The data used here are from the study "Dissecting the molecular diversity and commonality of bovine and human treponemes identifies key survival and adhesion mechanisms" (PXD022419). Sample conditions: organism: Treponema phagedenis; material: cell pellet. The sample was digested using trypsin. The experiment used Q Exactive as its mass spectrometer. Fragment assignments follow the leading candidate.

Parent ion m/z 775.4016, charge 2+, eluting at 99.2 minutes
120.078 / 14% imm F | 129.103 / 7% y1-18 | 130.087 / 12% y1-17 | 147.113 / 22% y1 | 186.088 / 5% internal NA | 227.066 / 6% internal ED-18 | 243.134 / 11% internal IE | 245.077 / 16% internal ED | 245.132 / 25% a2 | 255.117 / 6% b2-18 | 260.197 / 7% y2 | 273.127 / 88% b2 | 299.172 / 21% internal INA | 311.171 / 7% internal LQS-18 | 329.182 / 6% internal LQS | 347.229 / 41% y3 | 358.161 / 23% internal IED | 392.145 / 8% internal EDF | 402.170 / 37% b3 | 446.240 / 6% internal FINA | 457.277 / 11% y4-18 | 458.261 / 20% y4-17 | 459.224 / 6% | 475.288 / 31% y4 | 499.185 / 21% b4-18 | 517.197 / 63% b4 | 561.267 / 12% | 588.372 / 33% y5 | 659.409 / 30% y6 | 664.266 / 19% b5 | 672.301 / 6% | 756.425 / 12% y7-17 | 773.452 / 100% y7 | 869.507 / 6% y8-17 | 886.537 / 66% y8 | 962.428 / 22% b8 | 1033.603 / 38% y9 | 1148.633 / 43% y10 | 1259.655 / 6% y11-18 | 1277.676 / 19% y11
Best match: [Formyl]-MIEDFINALQSLK (strong, 85%); anything else (very weak, 15%)
Chemical formula: C69H112N16O22S
Theoretical neutral mass: 1548.7858 Da
Precursor error: +1.8 ppm
Share of listed intensity explained: 97%
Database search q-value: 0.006
Source protein: Efflux ABC transporter, permease protein (FUT82_12180, A0A0B7GW77)
Measured neutral mass: 1548.789 Da